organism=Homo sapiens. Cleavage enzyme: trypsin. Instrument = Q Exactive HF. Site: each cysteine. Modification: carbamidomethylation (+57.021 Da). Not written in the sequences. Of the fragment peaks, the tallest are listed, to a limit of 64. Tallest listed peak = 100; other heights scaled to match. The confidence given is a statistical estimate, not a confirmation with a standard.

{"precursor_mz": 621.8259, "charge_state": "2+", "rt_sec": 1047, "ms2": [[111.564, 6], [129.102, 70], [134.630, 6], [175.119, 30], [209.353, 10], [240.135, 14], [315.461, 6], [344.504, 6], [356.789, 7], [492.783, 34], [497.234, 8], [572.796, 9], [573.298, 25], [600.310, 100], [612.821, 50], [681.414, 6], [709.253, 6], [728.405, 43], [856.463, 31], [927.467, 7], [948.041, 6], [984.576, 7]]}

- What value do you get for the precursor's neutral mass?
  Neutral mass: 1241.637 Da; formula: (m/z − 1.00728) × 2.

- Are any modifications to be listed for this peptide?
  Negative.

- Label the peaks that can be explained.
  * 175.119 = y1
* 600.310 = y5
* 728.405 = y6
* 856.463 = y7
* 492.783 = y8++
* 497.234 = b4-H2O
* 612.821 = precursor-H2O++

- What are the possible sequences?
  1. EEKQKPQAER | confident

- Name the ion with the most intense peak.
  That peak, m/z 600.310, is y5: the last 5 residues (PQAER), charge 1+.